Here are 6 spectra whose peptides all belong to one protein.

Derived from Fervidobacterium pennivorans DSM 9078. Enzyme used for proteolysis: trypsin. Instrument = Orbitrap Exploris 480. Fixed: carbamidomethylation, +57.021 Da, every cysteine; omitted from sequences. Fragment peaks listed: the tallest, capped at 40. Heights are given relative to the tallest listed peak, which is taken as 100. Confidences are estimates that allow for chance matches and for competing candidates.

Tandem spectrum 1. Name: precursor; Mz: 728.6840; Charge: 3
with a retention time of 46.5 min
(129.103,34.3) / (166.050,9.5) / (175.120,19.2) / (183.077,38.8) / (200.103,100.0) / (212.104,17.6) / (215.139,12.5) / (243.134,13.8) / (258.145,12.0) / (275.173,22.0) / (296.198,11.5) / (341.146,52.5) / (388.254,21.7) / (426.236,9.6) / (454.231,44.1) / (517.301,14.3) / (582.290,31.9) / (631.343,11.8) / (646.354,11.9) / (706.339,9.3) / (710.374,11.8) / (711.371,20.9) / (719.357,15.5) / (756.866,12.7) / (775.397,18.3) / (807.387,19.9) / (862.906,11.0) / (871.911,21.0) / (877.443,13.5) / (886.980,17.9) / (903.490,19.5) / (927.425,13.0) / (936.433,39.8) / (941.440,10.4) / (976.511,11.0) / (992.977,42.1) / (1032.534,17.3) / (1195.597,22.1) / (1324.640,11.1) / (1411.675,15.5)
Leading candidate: AQIEQ[+0.9840]TTSEYEKETLQER (very strong)
Fragment assignments:
  200.103 b2
  992.977 y16^2
  936.433 y15^2
  183.077 b2-NH3
  1195.597 y9
  871.911 y14^2
  807.387 y13^2
  903.490 y7
  175.120 y1
  775.397 y6
  1032.534 y8
  1411.675 y11
  243.134 internal IE
  927.425 y15-H2O^2
  756.866 y12^2
  215.139 internal TL
  258.145 internal EK
  646.354 y5
  1324.640 y10
  862.906 y14-H2O^2
  706.339 y11^2

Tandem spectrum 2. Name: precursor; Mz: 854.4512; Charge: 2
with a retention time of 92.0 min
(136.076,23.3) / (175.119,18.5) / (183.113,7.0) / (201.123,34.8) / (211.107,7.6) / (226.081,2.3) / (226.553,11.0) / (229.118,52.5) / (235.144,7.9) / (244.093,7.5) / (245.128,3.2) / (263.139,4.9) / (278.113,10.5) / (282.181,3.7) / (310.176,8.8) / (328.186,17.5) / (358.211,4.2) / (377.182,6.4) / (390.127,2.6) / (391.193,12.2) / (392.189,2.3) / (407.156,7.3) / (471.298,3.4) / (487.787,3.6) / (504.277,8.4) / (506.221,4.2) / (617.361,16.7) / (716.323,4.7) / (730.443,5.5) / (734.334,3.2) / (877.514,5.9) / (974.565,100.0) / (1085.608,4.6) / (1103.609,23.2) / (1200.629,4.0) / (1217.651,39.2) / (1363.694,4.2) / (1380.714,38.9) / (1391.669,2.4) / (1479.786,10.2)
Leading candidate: EVVYNEPFILITDR (very strong)
Fragment assignments:
  974.565 y8
  229.118 b2
  1217.651 y10
  1380.714 y11
  201.123 a2
  136.076 Imm-Y
  1103.609 y9
  175.119 y1
  328.186 b3
  617.361 y5
  391.193 y3
  278.113 internal YN
  1479.786 y12
  310.176 b3-H2O
  504.277 y4
  235.144 internal VY-CO
  211.107 b2-H2O
  244.093 internal NE
  407.156 internal YNE
  377.182 internal VYN
  877.514 y7
  730.443 y6
  263.139 internal VY
  716.323 b6-H2O
  1363.694 y11-NH3
  358.211 internal PFI
  506.221 internal VYNE
  1200.629 y10-NH3
  487.787 y8^2
  471.298 internal PFIL
  734.334 b6
  245.128 internal PF
  226.081 internal NE-H2O

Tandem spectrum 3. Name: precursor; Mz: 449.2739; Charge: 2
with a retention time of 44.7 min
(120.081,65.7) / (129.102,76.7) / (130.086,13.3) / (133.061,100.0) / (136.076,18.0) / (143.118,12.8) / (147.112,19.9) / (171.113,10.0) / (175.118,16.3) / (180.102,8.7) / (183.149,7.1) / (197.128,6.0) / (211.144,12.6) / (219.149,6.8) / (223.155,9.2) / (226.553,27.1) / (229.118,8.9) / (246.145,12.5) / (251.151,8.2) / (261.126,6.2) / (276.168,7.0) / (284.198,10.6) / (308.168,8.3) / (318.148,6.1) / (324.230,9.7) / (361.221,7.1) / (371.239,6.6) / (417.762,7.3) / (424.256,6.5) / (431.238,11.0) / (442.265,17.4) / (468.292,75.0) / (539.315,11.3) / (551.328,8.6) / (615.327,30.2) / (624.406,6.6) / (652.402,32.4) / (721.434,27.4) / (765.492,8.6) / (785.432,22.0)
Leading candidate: KAIEPLLN (strong)
Fragment assignments:
  133.061 y1
  652.402 b6
  442.265 b4
  246.145 y2
  539.315 b5
  324.230 internal PLL
  229.118 y2-NH3
  765.492 b7
  624.406 a6
  424.256 b4-H2O

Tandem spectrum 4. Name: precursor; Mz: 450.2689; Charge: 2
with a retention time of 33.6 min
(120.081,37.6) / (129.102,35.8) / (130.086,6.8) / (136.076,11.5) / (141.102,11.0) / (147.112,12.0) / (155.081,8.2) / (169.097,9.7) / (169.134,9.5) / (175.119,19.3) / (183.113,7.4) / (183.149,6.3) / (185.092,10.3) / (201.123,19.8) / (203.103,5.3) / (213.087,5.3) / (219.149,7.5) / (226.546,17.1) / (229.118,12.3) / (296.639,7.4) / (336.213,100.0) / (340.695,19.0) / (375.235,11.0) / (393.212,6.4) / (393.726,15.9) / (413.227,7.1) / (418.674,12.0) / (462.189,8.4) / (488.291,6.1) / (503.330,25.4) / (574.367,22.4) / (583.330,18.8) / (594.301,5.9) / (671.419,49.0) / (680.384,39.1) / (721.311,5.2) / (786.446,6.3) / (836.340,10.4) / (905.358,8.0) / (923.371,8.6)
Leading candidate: IDPAKVTR (very strong)
Fragment assignments:
  336.213 y6^2
  671.419 y6
  503.330 y4
  574.367 y5
  201.123 a2
  175.119 y1
  393.726 y7^2
  229.118 b2
  375.235 y3
  141.102 internal PA-CO
  185.092 internal DP-CO
  169.097 internal PA
  786.446 y7
  213.087 internal DP

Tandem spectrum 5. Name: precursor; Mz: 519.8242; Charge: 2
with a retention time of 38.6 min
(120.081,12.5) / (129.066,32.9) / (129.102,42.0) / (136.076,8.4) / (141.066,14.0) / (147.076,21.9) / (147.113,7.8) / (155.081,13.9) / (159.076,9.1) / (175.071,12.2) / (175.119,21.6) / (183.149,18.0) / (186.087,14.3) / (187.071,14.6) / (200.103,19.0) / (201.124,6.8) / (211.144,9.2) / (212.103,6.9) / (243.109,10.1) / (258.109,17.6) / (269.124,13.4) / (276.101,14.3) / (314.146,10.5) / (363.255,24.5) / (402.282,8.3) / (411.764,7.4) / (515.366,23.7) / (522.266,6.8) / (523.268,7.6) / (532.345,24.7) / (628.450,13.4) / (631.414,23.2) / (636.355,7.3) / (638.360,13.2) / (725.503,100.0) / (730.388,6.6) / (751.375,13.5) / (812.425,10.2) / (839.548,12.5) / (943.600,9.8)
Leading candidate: AGANPILVKR (very strong)
Fragment assignments:
  725.503 y6
  129.066 b2
  363.255 y6^2
  515.366 y4
  175.119 y1
  200.103 b3
  183.149 internal PI-CO
  186.087 internal AN
  628.450 y5
  839.548 y7
  314.146 b4
  243.109 internal GAN
  211.144 internal PI
  402.282 y3
  411.764 y7-NH3^2
  212.103 internal NP

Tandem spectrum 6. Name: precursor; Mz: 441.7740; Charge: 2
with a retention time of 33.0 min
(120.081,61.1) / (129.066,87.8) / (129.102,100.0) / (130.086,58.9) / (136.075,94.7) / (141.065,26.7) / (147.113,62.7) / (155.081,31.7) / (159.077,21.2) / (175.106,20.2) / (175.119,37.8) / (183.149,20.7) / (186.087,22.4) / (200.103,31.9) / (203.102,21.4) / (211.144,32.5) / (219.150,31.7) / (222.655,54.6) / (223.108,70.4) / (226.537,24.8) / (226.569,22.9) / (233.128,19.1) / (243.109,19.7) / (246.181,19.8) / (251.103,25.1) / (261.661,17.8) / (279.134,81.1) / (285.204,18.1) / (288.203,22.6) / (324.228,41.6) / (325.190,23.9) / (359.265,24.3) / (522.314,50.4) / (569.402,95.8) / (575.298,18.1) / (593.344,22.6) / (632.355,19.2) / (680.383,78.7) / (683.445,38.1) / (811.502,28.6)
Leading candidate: AGANPILVK (very strong)
Fragment assignments:
  129.102 y1-H2O
  569.402 y5
  129.066 b2
  147.113 y1
  130.086 y1-NH3
  324.228 internal PIL
  683.445 y6
  200.103 b3
  811.502 y8
  359.265 y3
  246.181 y2
  243.109 internal GAN
  285.204 y5^2

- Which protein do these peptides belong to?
  Chaperonin GroEL (groEL, H9U9J6).

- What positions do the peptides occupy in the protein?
  AGANPILVK (108-116), AGANPILVKR (108-117), EVVYNEPFILITDR (210-223), AQIEQTTSEYEKETLQER (349-366), KAIEPLLN (422-429), IDPAKVTR (494-501).

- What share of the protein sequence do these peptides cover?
  11% of the protein: 58 of 538 residues.